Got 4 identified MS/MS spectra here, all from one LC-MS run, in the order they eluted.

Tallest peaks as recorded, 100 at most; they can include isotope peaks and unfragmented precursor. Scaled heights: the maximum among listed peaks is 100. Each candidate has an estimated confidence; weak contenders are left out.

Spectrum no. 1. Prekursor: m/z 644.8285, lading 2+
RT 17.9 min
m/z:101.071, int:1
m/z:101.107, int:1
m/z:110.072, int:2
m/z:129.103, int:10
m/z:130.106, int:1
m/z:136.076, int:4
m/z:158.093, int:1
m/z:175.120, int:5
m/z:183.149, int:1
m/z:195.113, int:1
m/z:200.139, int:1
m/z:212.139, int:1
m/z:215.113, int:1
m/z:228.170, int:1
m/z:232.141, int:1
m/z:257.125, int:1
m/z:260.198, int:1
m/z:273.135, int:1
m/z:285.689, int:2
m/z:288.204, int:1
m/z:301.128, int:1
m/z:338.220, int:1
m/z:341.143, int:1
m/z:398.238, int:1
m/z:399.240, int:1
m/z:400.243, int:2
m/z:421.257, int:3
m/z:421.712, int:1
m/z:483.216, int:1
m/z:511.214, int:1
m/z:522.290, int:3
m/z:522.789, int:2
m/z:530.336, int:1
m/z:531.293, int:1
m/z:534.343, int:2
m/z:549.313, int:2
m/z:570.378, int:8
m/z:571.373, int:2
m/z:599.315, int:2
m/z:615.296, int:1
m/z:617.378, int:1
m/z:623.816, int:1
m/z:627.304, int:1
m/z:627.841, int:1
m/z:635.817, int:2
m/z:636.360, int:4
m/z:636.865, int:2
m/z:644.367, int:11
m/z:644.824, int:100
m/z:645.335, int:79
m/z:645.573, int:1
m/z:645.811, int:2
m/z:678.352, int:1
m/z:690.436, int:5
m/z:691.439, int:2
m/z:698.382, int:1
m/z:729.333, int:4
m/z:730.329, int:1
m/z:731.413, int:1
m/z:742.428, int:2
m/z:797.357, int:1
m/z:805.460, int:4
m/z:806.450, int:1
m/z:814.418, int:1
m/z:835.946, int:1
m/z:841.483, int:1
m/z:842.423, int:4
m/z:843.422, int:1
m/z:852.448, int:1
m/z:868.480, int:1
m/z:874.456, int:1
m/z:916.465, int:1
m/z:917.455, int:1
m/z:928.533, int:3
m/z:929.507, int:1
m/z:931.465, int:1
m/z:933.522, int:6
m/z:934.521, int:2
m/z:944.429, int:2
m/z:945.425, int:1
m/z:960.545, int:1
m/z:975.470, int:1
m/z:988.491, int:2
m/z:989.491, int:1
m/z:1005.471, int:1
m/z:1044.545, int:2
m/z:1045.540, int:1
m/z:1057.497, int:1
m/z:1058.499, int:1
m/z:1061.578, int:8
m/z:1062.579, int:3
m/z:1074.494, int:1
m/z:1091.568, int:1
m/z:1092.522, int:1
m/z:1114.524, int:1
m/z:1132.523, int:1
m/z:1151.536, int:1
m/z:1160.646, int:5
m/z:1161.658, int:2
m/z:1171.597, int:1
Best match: (pyro)-QTGAGGREGFLGR, 0.90
Peak identities:
y1: 175.120
y2: 232.141
y5: 549.313
y6: 678.352
b4: 341.143
b9: 797.357
b10: 944.429
b11: 1057.497
b12: 1114.524
y1-NH3: 158.093
y2-NH3: 215.113
y8-NH3: 874.456
y9-NH3: 931.465
precursor-H2O 2+: 635.817
precursor 2+: 644.824
imm. Q: 101.071
b10 isotope: 945.425
b11 isotope: 1058.499
Further peaks fit a co-eluting peptide: KVQQDGVIFVR (2+), giving b2 228.170, y3 421.257, y4 534.343, b5 599.315, y7 805.460, y9 1061.578, y10 1160.646

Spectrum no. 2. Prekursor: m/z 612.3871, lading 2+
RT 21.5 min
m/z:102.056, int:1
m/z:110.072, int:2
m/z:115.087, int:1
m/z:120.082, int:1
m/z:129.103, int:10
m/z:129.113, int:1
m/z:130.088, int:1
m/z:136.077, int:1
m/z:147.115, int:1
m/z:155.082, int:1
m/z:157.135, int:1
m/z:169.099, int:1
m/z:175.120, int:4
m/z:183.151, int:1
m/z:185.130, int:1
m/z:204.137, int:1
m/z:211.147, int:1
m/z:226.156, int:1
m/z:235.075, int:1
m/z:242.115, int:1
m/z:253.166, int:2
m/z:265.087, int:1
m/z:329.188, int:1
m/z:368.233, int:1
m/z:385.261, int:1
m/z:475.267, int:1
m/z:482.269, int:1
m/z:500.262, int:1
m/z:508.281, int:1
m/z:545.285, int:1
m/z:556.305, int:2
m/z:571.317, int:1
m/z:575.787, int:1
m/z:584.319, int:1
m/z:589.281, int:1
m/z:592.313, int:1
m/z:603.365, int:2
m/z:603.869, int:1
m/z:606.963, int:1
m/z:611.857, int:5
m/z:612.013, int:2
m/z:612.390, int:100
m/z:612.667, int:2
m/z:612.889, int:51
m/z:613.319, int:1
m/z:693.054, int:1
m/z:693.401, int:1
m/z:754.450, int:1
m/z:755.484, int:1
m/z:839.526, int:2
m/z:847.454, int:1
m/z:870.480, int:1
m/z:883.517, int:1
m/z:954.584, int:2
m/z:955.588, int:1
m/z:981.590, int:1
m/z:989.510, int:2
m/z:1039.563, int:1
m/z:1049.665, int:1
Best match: LRAQGLSIPLR, 0.90
Peak identities:
y1: 175.120
y3: 385.261
y7: 755.484
y9: 954.584
b8: 839.526
b10: 1049.665
y3-NH3: 368.233
b2-NH3: 253.166
precursor 2+: 612.390
precursor 2+ isotope: 612.889
y9 isotope: 955.588

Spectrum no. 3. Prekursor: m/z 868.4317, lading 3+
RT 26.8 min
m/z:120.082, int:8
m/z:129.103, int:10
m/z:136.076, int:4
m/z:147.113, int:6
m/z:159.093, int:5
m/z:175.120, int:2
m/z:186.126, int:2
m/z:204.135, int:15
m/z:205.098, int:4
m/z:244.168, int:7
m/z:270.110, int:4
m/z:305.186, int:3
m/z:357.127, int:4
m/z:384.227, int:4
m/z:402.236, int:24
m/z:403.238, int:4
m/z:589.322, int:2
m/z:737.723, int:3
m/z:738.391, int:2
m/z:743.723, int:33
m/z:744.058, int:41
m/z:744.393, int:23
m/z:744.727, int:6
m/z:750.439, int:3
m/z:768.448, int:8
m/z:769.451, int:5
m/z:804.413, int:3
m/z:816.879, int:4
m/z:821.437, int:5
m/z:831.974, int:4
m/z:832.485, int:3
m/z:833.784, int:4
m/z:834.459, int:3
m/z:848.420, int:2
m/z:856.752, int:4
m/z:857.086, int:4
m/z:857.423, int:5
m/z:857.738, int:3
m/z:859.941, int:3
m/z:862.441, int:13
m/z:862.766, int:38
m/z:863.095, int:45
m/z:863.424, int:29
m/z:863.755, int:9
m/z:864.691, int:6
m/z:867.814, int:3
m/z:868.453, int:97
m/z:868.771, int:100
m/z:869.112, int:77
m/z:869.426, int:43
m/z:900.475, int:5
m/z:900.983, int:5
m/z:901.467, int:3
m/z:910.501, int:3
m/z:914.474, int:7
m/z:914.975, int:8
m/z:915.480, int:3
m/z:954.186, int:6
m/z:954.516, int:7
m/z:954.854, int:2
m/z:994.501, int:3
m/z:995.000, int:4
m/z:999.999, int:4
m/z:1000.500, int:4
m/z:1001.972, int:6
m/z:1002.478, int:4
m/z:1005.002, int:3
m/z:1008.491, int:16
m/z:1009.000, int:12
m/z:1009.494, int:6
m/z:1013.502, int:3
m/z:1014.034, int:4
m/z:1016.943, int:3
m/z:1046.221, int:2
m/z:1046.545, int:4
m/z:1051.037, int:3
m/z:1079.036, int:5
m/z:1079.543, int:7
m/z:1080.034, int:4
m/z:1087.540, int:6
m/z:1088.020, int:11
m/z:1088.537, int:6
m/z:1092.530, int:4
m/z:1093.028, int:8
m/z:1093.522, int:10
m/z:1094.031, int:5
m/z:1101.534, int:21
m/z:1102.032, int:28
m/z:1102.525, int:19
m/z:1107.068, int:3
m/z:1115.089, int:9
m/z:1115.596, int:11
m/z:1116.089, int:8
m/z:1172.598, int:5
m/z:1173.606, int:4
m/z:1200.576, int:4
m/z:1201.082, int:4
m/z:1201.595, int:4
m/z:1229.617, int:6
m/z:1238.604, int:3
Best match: QMDPEEFGRQRQEVLTAWPTGK, 0.90
Peak identities:
y1: 147.113
y2: 204.135
y3: 305.186
y4: 402.236
y19 2+: 1115.089
y19 3+: 743.723
y20 2+: 1172.598
b17 2+: 1008.491
b18 2+: 1101.534
b20 2+: 1200.576
y1-H2O: 129.103
y2-H2O: 186.126
y4-H2O: 384.227
y21-NH3 2+: 1229.617
b3-H2O: 357.127
b18-H2O 2+: 1092.530
b18-NH3 2+: 1093.028
precursor-H2O 3+: 862.441
precursor-NH3 3+: 862.766
int FG: 205.098
imm. F: 120.082
imm. W: 159.093
y4 isotope: 403.238
y19 3+ isotope: 744.058
y19 3+ 2nd isotope: 744.393
y19 3+ 3rd isotope: 744.727
precursor-NH3 3+ isotope: 863.095
precursor-NH3 3+ 2nd isotope: 863.424
precursor-NH3 3+ 3rd isotope: 863.755
b17 2+ isotope: 1009.000
b17 2+ 2nd isotope: 1009.494
b18-NH3 2+ isotope: 1093.522
b18-NH3 2+ 2nd isotope: 1094.031
b18 2+ isotope: 1102.032
b18 2+ 2nd isotope: 1102.525
y19 2+ isotope: 1115.596
y19 2+ 2nd isotope: 1116.089
b20 2+ isotope: 1201.082

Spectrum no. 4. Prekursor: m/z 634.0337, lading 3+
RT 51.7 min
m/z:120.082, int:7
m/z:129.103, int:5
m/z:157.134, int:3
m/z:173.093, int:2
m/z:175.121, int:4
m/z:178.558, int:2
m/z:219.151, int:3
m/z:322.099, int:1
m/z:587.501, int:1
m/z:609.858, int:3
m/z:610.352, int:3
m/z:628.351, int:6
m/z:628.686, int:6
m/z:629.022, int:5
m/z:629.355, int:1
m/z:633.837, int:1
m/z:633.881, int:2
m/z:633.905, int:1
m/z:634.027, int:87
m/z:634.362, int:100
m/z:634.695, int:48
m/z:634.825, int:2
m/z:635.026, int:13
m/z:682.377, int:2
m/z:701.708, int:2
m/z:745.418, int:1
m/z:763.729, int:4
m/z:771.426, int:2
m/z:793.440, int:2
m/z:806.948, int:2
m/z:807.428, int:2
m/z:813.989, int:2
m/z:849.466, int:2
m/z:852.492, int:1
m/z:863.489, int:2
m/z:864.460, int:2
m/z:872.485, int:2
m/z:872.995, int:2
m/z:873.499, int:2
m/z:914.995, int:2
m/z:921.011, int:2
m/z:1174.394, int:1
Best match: RLWPEAVFRDISAAIR, 0.90
Peak identities:
y1: 175.121
y7: 745.418
y11 2+: 609.858
y15 2+: 872.485
b5: 682.377
b7: 852.492
b13 2+: 771.426
b14 2+: 806.948
b15 2+: 863.489
y14-NH3 2+: 807.428
precursor-NH3 3+: 628.351
imm. F: 120.082
precursor-NH3 3+ isotope: 628.686
precursor-NH3 3+ 2nd isotope: 629.022
precursor-NH3 3+ 3rd isotope: 629.355
y15 2+ isotope: 872.995
y15 2+ 2nd isotope: 873.499

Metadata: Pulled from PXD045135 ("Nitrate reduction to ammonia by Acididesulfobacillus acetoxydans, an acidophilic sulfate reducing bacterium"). The material is from Acididesulfobacillus acetoxydans. Recorded for this sample: strain: DSM 29876; material: cells; medium: anoxic basal medium with glycerol and yeast extract; time: mid-exponential phase; treatment: sulfate as electron acceptor (20 mM sulfate). The peptides come from proteins digested with trypsin. For these measurements the instrument was Orbitrap Exploris 480 and fragmentation was done by HCD.